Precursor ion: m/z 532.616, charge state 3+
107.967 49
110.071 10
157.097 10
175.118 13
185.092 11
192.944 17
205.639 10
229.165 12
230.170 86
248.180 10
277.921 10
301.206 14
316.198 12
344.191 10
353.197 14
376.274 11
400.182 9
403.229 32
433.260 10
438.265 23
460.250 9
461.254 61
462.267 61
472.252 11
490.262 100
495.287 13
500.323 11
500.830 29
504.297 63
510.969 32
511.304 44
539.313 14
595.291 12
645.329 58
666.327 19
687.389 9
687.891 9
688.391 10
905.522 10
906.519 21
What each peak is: y1 (175.118); y6 (645.329); b1 (301.206); b2 (438.265); b3 (539.313); b5-H2O^2+ (353.197); PSSQ internal (400.182); H immonium (110.071); intact tag (230.170)
Best match: [TMT6plex]-AHTPSIDPSSQAR
Assignment confidence: secure
Modifications: a TMT 6/10/11-plex tag on the N-terminus; Intensity explained: 25%; Measured neutral mass: 1594.826 Da

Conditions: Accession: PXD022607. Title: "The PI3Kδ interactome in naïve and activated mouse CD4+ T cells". The specimen is from Mus musculus. The sample: material: CD4+ T cell blasts; extract: streptavidin affinity purification; mixed: p110δ-AviTag vs control pull-down, unstimulated vs TCR-stimulated. For digestion, trypsin was used. Instrument: Q Exactive Plus (fragmentation by HCD).